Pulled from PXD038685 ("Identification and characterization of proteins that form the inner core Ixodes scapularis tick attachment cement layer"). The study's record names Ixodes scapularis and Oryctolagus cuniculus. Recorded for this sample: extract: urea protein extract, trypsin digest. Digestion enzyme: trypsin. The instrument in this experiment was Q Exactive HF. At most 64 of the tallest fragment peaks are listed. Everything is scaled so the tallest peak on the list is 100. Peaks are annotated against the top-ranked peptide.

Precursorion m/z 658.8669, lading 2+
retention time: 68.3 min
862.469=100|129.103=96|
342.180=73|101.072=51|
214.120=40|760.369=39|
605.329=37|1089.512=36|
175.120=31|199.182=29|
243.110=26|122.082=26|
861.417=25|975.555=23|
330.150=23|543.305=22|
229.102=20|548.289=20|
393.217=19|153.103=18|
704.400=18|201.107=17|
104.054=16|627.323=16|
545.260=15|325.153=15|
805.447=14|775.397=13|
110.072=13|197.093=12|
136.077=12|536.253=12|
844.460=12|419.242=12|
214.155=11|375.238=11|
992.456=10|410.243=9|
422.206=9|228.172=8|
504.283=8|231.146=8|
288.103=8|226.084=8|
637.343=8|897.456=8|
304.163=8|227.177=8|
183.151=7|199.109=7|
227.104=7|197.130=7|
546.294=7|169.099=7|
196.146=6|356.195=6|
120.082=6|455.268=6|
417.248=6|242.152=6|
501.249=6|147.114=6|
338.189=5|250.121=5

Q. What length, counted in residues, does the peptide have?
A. The peptide has 12 residues.

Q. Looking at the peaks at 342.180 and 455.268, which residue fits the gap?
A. The residue mass of leucine or isoleucine (L/I) is 113.084, which matches the gap of 113.088.

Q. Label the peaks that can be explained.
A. 862.469 -> y8, 342.180 -> b3, 101.072 -> immonium Q, 214.120 -> b2, 605.329 -> y5, 175.120 -> y1, 975.555 -> y9, 543.305 -> y10-18(2+), 704.400 -> y6, 325.153 -> b3-17, 805.447 -> y7, 197.093 -> b2-17, 844.460 -> y8-18, 375.238 -> y3, 504.283 -> y4, 356.195 -> internal NQI, 455.268 -> b4

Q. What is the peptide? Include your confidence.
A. {"VNQIGTVTESIR": "99%"}

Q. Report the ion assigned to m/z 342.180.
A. m/z 342.180 is due to b3, that is, the first 3 residues (VNQ), charge 1+.